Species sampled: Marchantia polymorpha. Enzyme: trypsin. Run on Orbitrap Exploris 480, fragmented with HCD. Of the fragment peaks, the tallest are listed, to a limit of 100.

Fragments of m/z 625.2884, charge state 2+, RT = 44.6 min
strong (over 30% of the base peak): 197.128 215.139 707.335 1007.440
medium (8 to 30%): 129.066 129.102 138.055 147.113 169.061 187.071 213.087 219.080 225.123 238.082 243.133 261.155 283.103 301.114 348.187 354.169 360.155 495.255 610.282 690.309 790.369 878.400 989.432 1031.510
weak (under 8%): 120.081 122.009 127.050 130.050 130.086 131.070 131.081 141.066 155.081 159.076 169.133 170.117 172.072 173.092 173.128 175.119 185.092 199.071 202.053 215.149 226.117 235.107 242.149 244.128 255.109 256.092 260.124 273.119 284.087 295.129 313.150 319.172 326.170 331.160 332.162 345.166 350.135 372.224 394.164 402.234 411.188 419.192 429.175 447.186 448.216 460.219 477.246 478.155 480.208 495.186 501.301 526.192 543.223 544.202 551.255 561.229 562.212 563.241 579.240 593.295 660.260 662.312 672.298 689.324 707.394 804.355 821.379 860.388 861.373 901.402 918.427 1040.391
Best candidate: EIEGNPDFSNK (confident)
PTMs: none
Elemental formula: C53H80N14O21
Monoisotopic mass: 1248.5622 Da
Precursor error: +0.0 ppm
Explained intensity: 65%
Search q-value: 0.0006
Stretches of unproven order: E1-I2
Fragment assignments:
120.081  immonium F
129.102  y1-18
130.086  y1-17
147.113  y1
159.076  internal-EG-28
169.061  internal-EG-18
172.072  internal-GN
185.092  internal-PD-28
187.071  internal-EG
213.087  internal-PD
215.139  a2
225.123  b2-18
235.107  internal-FS
243.133  b2
244.128  y2-17
261.155  y2
283.103  internal-EGN-18
301.114  internal-EGN
331.160  y3-17
345.166  y6-18^2
348.187  y3
350.135  internal-DFS
354.169  y6^2
360.155  internal-PDF
447.186  internal-PDFS
477.246  y4-18
495.255  y4
561.229  internal-PDFSN
610.282  y5
689.324  y6-18
690.309  y6-17
707.335  y6
804.355  y7-17
821.379  y7
860.388  y8-18
861.373  y8-17
878.400  y8
1007.440  y9